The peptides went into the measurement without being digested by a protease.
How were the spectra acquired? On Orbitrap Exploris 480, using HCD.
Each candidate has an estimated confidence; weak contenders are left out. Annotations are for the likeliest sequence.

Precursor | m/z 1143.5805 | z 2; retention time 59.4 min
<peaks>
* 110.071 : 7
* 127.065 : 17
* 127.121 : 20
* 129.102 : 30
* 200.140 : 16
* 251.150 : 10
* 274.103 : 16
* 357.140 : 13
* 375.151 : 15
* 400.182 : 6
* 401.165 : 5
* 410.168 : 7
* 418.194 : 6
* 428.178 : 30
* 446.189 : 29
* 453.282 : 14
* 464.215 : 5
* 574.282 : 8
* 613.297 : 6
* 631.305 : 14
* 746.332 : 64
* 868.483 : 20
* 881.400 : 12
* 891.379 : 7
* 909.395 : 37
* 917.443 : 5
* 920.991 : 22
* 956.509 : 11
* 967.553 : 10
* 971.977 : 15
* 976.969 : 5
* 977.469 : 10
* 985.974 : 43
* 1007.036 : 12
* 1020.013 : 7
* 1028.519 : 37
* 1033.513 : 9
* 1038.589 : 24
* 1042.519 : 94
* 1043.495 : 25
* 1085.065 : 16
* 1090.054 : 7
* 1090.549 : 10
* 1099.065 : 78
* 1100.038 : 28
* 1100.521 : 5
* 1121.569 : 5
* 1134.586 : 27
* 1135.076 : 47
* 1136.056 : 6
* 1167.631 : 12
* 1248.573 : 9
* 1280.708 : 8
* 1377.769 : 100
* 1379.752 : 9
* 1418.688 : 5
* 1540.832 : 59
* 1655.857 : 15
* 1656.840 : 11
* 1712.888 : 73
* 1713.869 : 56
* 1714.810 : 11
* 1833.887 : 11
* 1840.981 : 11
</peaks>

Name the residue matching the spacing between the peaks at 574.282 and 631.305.
Gap: 57.023 | Match: glycine (G) | Residue mass: 57.021

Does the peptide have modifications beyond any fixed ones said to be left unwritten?
No.

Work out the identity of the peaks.
1377.769 y12
1042.519 b19^2+
1099.065 b20^2+
1712.888 y15
746.332 b8
1540.832 y13
1135.076 prec-NH3^2+
985.974 b18^2+
909.395 b9
428.178 b5-H2O
446.189 b5
1134.586 prec-H2O^2+
1038.589 y9
920.991 y16^2+
868.483 y7
274.103 b3
200.140 internal-AK
1655.857 y14
375.151 b4
453.282 y4
631.305 b7
357.140 b4-H2O
1007.036 y18^2+
1167.631 y10
881.400 a9
956.509 y17^2+
1840.981 y16
1833.887 b17
1090.549 b20-NH3^2+
967.553 y8
251.150 internal-HL
977.469 b18-NH3^2+
1033.513 b19-H2O^2+
1248.573 b12
574.282 b6
1280.708 y11
891.379 b9-H2O
110.071 imm H
1090.054 b20-H2O^2+
418.194 a5
613.297 b7-H2O
1418.688 b14
464.215 internal-KGDY
976.969 b18-H2O^2+
917.443 b17^2+

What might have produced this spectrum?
{"SGETAKGDYPLEAVRMQHLIA": "99%"}

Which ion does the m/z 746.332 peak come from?
Peak at m/z 746.332, assigned b8: the first 8 residues (SGETAKGD), charge 1+.

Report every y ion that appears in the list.
y4, y7, y8, y9, y10, y11, y12, y13, y14, y15, y16, y17 and y18.

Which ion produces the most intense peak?
At m/z 1377.769 the ion is y12, which denotes the last 12 residues (PLEAVRMQHLIA), charge 1+.

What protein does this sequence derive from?
Pyruvate kinase PKM (PKM, P14618, Homo sapiens), residues 362 to 382.